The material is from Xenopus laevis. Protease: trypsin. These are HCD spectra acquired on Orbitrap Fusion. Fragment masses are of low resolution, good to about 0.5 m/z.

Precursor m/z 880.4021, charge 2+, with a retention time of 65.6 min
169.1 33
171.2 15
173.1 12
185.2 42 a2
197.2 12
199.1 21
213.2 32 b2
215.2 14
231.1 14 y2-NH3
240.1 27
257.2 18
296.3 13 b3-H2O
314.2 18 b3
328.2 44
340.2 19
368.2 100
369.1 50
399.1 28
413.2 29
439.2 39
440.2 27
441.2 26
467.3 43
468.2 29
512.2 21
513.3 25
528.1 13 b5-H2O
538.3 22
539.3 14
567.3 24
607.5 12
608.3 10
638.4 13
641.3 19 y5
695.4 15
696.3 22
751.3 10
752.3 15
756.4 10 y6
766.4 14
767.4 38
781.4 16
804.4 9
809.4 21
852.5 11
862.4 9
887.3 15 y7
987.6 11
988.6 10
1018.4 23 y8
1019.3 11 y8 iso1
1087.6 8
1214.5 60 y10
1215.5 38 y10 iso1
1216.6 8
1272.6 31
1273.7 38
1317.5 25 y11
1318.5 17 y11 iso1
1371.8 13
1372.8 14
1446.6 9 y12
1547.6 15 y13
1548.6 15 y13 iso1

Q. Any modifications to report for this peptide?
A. Negative.

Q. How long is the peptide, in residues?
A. Length: 15 residues.

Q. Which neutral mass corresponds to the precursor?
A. Evaluating 2 × (m/z − 1.00728) gives 1758.790 Da.

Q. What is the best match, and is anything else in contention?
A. VLTECPVMMDTEYTK
Probability: 0.99

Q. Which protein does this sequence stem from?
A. Exportin-2 (cse1l, Q6GMY9), residues 849 to 863 (other genes whose proteins hold it: 2).

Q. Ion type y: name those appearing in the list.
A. y5, y6, y7, y8, y10, y11, y12 and y13.

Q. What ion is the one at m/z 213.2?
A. m/z 213.2 is assigned as b2, that is, the first 2 residues (VL), charge 1+.

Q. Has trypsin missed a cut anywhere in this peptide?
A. Missed sites: 0.